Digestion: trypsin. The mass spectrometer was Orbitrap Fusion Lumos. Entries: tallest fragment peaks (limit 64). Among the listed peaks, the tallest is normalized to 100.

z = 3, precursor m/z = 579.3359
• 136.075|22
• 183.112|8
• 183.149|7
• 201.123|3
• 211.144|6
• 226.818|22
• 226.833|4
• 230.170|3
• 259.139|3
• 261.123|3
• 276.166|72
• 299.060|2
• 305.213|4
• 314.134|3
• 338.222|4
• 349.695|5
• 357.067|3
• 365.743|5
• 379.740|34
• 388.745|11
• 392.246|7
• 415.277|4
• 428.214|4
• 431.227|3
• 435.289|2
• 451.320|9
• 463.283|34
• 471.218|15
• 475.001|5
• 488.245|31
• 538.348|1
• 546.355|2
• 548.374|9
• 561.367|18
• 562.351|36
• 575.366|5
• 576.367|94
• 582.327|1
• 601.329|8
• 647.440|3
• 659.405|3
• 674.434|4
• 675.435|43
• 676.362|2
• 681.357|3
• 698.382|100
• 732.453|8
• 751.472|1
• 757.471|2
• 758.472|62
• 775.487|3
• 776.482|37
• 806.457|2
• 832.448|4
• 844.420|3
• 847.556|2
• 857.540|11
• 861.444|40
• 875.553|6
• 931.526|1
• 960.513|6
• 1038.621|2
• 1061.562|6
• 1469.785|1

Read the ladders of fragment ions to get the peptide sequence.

The precursor ion (m/z 579.3359, charge 3+) has a neutral mass of 1734.986 Da.

The y-ion series, read from the C-terminus, with a start of 19.018 (water plus a proton):
y2 276.166: +257.148 = a gap, perhaps R + T
y4 488.245: +212.079 = a gap, perhaps D + P
y5 601.329: +113.084 = L/I
y6 698.382: +97.053 = P
y7 861.444: +163.062 = Y
y8 960.513: +99.069 = V
y9 1061.562: +101.049 = T
MH+ exceeds the last y ion by 674.43, corresponding to residues left unassigned

b ladder as read from the N-terminus, with a proton (1.007) as the base:
b1 392.246: +391.239 = S with the terminal +304.21
b2 463.283: +71.037 = A
b3 576.367: +113.084 = L/I
b4 675.435: +99.068 = V
b5 776.482: +101.047 = T
b6 875.553: +99.071 = V
b7 1038.621: +163.068 = Y

Putting the steps together: [+304.2071]-SALVTVYPL<212.079><257.148>. This is not a full sequence. Leu and Ile weigh the same, so both are written L.

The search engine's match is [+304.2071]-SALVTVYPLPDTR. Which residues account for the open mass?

PD accounts for the 212.079 gap (calc. 212.080).
TR accounts for the 257.148 gap (calc. 257.149).
The whole peptide comes to 1734.984 Da, against 1734.986 measured.

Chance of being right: 99%
Assignments:
136.08 → immonium Y
183.11 → int(VT-H2O)
183.15 → int(PL-CO)
201.12 → int(VT)
211.14 → int(PL)
259.14 → y2-NH3
261.12 → int(YP)
276.17 → y2
305.21 → tag ion
314.13 → int(PDT)
349.70 → y6++
392.25 → b1
431.23 → y7++
435.29 → a2
463.28 → b2
471.22 → y4-NH3
488.25 → y4
548.37 → a3
576.37 → b3
601.33 → y5
647.44 → a4
675.44 → b4
681.36 → y6-NH3
698.38 → y6
758.47 → b5-H2O
776.48 → b5
844.42 → y7-NH3
847.56 → a6
857.54 → b6-H2O
861.44 → y7
875.55 → b6
960.51 → y8
1038.62 → b7
1061.56 → y9